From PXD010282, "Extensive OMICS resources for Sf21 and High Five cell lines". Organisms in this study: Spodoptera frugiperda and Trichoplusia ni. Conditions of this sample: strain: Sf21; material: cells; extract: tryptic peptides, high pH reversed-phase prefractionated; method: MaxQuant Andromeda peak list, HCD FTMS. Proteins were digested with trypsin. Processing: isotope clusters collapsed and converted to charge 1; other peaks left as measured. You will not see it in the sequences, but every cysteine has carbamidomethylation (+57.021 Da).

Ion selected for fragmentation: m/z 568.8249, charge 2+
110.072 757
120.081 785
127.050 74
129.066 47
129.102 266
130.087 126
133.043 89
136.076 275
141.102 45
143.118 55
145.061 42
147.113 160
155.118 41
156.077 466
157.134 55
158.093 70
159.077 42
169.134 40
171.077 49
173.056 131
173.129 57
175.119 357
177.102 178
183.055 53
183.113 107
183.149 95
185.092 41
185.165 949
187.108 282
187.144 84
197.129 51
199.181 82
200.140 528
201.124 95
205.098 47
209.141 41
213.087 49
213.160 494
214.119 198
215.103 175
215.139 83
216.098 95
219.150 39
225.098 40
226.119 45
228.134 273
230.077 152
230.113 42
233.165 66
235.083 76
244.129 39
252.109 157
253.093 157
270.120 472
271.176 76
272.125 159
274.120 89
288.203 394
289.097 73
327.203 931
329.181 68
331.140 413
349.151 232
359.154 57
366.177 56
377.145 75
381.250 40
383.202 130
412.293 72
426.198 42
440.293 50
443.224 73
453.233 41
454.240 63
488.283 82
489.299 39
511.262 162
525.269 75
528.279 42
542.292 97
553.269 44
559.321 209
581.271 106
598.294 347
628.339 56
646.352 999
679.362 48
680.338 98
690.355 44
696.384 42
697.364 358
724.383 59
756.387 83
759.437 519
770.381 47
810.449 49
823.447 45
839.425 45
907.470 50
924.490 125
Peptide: IVNIVSGALNH
Conf.: high
PTMs: none
Elemental formula: C50H85N15O15
Calculated monoisotopic mass: 1135.6350 Da
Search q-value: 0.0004
Measured neutral mass: 1135.635 Da
Cleavage: one end was not made by the enzyme
Explained peaks: 110.072 -> H immonium, 156.077 -> y1+, 185.165 -> a2+, 213.160 -> b2+, 216.098 -> SGA internal, 226.119 -> VSG-H2O internal, 244.129 -> VSG internal, 252.109 -> y2-H2O+, 253.093 -> y2-NH3+, 270.120 -> y2+, 327.203 -> b3+, 329.181 -> SGAL internal, 366.177 -> y3-NH3+, 383.202 -> y3+, 454.240 -> y4+, 511.262 -> y5+, 581.271 -> y6-NH3+, 598.294 -> y6+, 680.338 -> y7-NH3+, 697.364 -> y7+, 810.449 -> y8+, 907.470 -> y9-NH3+, 924.490 -> y9+